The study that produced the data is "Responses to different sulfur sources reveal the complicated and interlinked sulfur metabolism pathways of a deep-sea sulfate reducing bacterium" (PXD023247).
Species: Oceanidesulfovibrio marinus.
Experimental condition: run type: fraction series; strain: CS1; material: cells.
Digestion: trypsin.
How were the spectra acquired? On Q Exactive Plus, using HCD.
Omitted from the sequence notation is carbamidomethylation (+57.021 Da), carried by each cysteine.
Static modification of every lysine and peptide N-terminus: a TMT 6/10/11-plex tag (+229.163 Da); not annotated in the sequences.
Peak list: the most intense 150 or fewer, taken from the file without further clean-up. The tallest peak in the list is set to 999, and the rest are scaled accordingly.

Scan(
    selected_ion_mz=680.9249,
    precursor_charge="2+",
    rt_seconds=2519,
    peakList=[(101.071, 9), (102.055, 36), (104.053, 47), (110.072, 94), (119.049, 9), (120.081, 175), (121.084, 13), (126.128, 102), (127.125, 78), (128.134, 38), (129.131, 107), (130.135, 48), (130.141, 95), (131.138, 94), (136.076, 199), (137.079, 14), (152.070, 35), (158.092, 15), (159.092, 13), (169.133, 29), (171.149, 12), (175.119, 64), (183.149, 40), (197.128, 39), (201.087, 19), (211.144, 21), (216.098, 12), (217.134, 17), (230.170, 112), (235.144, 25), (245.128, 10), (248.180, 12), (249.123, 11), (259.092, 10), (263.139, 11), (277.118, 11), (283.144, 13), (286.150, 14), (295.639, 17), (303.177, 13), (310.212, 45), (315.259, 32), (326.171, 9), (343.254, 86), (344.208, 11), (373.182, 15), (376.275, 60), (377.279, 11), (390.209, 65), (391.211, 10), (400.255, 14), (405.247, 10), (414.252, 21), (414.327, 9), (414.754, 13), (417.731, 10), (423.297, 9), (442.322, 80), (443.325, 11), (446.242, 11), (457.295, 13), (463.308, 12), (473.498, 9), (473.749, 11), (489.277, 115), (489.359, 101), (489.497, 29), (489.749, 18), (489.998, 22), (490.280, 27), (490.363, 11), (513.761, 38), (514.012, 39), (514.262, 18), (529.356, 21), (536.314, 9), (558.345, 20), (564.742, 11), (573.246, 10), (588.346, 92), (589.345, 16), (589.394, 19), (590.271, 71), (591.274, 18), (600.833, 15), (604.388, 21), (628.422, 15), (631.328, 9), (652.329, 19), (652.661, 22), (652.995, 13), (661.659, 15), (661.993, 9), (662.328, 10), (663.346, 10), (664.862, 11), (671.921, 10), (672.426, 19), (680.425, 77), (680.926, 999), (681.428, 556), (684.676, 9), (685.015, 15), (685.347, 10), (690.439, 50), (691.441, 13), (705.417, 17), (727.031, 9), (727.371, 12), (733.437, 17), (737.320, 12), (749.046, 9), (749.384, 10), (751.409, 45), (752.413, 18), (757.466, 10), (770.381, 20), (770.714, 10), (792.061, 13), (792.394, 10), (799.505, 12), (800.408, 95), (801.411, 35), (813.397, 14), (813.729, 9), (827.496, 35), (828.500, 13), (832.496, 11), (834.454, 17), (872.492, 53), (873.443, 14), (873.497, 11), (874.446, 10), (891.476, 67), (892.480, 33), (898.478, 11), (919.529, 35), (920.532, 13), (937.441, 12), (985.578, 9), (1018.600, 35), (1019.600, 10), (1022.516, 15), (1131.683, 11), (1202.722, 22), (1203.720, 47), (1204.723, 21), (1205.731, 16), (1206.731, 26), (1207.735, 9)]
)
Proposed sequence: LVSVEDLK - confident, 99%
Modified residues: only the fixed ones | Formula: C56[13C]8H111N11[15N]2O18 | Error: -2.0 ppm | Matched intensity: 50% | Bond coverage: 7 of 7 | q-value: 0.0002 | Observed mass: 1359.835 Da | Residues whose order the peaks leave open: none
Identified fragments:
* 680.926 = precursor^2+
* 681.428 = precursor^2+ 13C
* 230.170 = intact tag
* 129.131 = reporter
* 126.128 = reporter
* 489.359 = y2
* 130.141 = reporter
* 131.138 = reporter
* 343.254 = b1
* 442.322 = b2
* 127.125 = reporter
* 376.275 = y1
* 872.492 = b6
* 130.135 = reporter
* 128.134 = reporter
* 102.055 = imm. E
* 1018.600 = y7
* 919.529 = y6
* 315.259 = a1
* 604.388 = y3
* 529.356 = b3
* 628.422 = b4
* 920.532 = y6 13C
* 377.279 = y1 13C
* 443.325 = b2 13C
* 832.496 = y5
* 873.497 = b6 13C
* 671.921 = precursor-H2O^2+
* 757.466 = b5
* 1019.600 = y7 13C
* 414.327 = a2
* 985.578 = b7
Looks chimeric with: LVFTHPFEAGHTM[Oxidation]DM[Oxidation]APVEEFYVVSQR (5+), giving y1 175.119, y2 303.177, y3 390.209, y4 489.277, y5 588.346, b3 589.394, b4 690.439, y6 751.409, b5 827.496, y7 898.478